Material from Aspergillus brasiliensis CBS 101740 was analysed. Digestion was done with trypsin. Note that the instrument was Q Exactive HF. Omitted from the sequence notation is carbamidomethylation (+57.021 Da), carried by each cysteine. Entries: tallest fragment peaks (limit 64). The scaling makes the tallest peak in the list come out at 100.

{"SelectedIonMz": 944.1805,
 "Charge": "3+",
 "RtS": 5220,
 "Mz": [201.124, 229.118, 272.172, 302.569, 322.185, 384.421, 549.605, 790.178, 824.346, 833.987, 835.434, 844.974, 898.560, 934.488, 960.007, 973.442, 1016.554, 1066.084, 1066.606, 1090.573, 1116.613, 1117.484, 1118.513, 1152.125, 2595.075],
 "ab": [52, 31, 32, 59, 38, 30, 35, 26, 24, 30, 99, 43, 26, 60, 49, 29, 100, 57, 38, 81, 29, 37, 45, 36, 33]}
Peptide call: EVVEAATVIETPPLVAVGVVGYIETPR with a sodium ion in place of a proton (+21.982 Da) (unlocalised)
Est. probability: 0.40
Measured neutral mass: 2829.520 Da
Annotation: y2 at 272.172; y7 at 835.434; y8 at 934.488; y10 at 1090.573; y16(2+) at 833.987; y18(2+) at 960.007; y19(2+) at 1016.554; y20(2+) at 1066.084; y21(2+) at 1116.613; y22(2+) at 1152.125; b2 at 229.118; a2 at 201.124